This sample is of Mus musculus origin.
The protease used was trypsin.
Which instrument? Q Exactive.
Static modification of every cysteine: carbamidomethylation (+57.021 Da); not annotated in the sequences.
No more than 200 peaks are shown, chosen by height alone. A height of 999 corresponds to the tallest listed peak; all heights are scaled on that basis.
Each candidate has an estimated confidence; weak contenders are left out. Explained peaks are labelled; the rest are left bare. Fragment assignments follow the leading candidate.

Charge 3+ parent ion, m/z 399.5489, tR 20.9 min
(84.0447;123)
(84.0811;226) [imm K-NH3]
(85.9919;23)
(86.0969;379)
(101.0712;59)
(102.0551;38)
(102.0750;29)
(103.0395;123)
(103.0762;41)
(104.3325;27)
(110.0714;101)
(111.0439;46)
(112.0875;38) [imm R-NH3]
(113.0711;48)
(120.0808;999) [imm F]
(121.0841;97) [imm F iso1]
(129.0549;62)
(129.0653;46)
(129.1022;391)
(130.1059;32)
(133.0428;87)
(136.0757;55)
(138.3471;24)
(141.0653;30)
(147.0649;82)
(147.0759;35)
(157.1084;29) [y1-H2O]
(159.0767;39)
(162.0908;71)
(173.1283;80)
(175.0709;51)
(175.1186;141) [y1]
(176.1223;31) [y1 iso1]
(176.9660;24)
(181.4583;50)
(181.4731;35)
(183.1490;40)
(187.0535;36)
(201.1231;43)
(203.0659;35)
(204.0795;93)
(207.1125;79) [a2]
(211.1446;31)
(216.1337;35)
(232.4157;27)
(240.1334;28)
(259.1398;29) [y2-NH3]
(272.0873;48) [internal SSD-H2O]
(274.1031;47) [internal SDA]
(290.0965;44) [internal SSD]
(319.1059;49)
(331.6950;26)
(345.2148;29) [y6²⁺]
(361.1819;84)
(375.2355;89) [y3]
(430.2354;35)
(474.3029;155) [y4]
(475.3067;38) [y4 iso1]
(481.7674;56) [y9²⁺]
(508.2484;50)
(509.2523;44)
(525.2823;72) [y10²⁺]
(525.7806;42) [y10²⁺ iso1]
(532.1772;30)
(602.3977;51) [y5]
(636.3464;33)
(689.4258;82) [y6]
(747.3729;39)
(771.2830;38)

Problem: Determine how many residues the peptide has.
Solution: 11 amino acid residues.

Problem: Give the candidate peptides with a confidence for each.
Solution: FSSDASKVVTR - confident
Another precursor seems to contribute: CASIQKFGER, 3+, precursor 399.20. Ions: 319.1059 is b3, 361.1819 is y3, 508.2484 is y4, 636.3464 is y5